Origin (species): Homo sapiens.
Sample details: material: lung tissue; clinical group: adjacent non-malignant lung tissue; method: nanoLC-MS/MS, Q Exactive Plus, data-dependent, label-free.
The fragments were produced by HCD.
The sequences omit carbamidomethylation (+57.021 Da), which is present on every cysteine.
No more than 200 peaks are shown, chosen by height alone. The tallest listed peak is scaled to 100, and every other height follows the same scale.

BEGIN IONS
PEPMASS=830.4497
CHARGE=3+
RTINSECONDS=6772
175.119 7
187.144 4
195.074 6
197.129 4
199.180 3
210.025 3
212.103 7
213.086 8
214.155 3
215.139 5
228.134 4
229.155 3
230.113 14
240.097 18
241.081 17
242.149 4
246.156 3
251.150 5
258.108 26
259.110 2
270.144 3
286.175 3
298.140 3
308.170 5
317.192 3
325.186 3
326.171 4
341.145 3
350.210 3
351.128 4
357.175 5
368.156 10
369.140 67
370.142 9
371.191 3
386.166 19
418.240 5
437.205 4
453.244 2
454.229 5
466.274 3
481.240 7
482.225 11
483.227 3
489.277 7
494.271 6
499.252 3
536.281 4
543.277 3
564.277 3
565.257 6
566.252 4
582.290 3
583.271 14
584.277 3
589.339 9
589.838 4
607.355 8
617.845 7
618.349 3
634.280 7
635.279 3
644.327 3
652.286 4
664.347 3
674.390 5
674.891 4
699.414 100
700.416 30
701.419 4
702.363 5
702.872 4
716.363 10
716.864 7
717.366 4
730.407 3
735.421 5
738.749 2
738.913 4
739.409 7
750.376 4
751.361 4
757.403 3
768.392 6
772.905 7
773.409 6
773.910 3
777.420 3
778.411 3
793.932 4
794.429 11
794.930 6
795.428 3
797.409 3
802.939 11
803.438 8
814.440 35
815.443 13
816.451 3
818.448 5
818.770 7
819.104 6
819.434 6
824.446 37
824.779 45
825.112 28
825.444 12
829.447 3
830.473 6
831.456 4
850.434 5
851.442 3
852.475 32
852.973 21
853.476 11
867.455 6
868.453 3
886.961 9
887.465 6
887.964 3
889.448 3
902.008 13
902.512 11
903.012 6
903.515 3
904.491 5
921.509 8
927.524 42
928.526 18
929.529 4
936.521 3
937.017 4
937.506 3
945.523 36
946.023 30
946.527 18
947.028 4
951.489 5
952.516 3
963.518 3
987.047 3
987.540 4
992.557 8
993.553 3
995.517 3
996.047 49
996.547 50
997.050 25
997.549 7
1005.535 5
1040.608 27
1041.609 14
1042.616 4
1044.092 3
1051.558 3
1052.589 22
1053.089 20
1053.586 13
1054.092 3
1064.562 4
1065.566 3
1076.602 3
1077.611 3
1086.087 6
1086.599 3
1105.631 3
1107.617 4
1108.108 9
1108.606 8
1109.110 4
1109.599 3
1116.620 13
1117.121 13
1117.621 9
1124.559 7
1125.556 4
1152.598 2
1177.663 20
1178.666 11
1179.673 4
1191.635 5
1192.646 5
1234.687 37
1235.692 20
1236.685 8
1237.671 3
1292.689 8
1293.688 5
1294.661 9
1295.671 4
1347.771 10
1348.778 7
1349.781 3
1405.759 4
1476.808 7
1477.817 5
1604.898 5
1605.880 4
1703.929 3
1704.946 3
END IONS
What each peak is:
175.119  y1
246.156  y2
317.192  y3
418.240  y4
489.277  y5
699.414  y7
350.210  y7^2
814.440  y8
927.524  y9
1040.608  y10
1177.663  y11
589.339  y11^2
1234.687  y12
617.845  y12^2
1347.771  y13
674.390  y13^2
1476.808  y14
738.913  y14^2
802.939  y15^2
1703.929  y16
852.475  y16^2
902.008  y17^2
945.523  y18^2
996.047  y19^2
1052.589  y20^2
1116.620  y21^2
258.108  b2
386.166  b3
499.252  b4
797.409  y8-NH3
793.932  y15-H2O^2
794.429  y15-NH3^2
936.521  y18-H2O^2
987.047  y19-H2O^2
1107.617  y21-H2O^2
1108.108  y21-NH3^2
240.097  b2-H2O
241.081  b2-NH3
368.156  b3-H2O
369.140  b3-NH3
481.240  b4-H2O
482.225  b4-NH3
582.290  b5-H2O
583.271  b5-NH3
768.392  b7-H2O
867.455  b8-H2O
995.517  b9-H2O
1124.559  b10-H2O
1294.661  b12-H2O
716.363  b13-H2O^2
772.905  b14-H2O^2
886.961  b16-H2O^2
230.113  a2
824.446  parent-H2O^3
187.144  int LT-CO
197.129  int LT-H2O
213.086  int DP
214.155  int QL-CO
215.139  int LT
228.134  int VQ
242.149  int QL
251.150  int HL
286.175  int SVV
308.170  int IGH
326.171  int IDP
357.175  int VQE
371.191  int EQL
259.110  b2 isotope
370.142  b3-NH3 isotope
483.227  b4-NH3 isotope
584.277  b5-NH3 isotope
589.838  y11^2 isotope
618.349  y12^2 isotope
674.891  y13^2 isotope
700.416  y7 isotope
701.419  y7 2nd isotope
716.864  b13-H2O^2 isotope
717.366  b13-H2O^2 2nd isotope
739.409  y14^2 isotope
773.409  b14-H2O^2 isotope
773.910  b14-H2O^2 2nd isotope
794.930  y15-NH3^2 isotope
795.428  y15-NH3^2 2nd isotope
803.438  y15^2 isotope
815.443  y8 isotope
816.451  y8 2nd isotope
824.779  parent-H2O^3 isotope
825.112  parent-H2O^3 2nd isotope
825.444  parent-H2O^3 3rd isotope
852.973  y16^2 isotope
853.476  y16^2 2nd isotope
868.453  b8-H2O isotope
887.465  b16-H2O^2 isotope
887.964  b16-H2O^2 2nd isotope
902.512  y17^2 isotope
903.012  y17^2 2nd isotope
903.515  y17^2 3rd isotope
928.526  y9 isotope
929.529  y9 2nd isotope
937.017  y18-H2O^2 isotope
946.023  y18^2 isotope
946.527  y18^2 2nd isotope
947.028  y18^2 3rd isotope
987.540  y19-H2O^2 isotope
996.547  y19^2 isotope
997.050  y19^2 2nd isotope
997.549  y19^2 3rd isotope
1041.609  y10 isotope
1042.616  y10 2nd isotope
1053.089  y20^2 isotope
1053.586  y20^2 2nd isotope
1054.092  y20^2 3rd isotope
1108.606  y21-NH3^2 isotope
1109.110  y21-NH3^2 2nd isotope
1117.121  y21^2 isotope
1117.621  y21^2 2nd isotope
1125.556  b10-H2O isotope
1178.666  y11 isotope
1179.673  y11 2nd isotope
1235.692  y12 isotope
1236.685  y12 2nd isotope
1295.671  b12-H2O isotope
1348.778  y13 isotope
1349.781  y13 2nd isotope
1477.817  y14 isotope
1704.946  y16 isotope
Possible identities:
  QEQLTSVVQEIGHLIDPIATAAR: 99%
Modifications: none
Elemental formula: C108H181N31O36
Calculated mass: 2488.3286 Da
Precursor mass error: -0.5 ppm
Explained intensity: 83%
Neutral mass: 2488.327 Da
Stretches of unproven order: Q1-E2, P17-I18